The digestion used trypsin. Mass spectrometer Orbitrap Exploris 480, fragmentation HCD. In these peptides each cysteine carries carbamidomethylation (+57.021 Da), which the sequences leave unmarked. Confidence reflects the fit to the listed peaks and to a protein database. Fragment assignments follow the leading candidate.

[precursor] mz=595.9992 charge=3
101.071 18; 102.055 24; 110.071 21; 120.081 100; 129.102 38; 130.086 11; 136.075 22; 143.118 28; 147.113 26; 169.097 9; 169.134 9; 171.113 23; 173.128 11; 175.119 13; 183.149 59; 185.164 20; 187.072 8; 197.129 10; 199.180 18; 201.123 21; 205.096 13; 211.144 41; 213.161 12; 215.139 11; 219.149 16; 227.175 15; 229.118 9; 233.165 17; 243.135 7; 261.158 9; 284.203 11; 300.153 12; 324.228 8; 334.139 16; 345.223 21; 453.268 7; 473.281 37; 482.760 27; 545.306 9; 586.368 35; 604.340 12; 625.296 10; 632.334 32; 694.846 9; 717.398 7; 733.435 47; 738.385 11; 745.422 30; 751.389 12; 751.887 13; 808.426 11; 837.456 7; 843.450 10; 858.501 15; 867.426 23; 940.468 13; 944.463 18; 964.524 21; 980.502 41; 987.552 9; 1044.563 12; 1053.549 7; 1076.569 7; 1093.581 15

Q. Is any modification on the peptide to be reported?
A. None.

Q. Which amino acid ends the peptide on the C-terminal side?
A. Arginine (R)

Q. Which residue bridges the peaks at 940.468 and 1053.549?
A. The residue mass of leucine or isoleucine (L/I) is 113.084, which matches the gap of 113.081.

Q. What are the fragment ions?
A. y1 = 175.119 | y3 = 345.223 | y4 = 473.281 | y5 = 586.368 | y6 = 733.435 | y9 = 1076.569 | y13^2 = 751.887 | b2 = 171.113 | b9 = 940.468 | b10 = 1053.549 | b8-NH3 = 808.426 | a2 = 143.118 | imm Q = 101.071 | imm F = 120.081

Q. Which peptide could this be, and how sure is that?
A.
#1 VAILQNADDIFIQGLR [99%]

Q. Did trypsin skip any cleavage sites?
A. It has none.

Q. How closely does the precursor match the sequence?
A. m/z calculated: 596.0001. Resulting error: -1.5 ppm.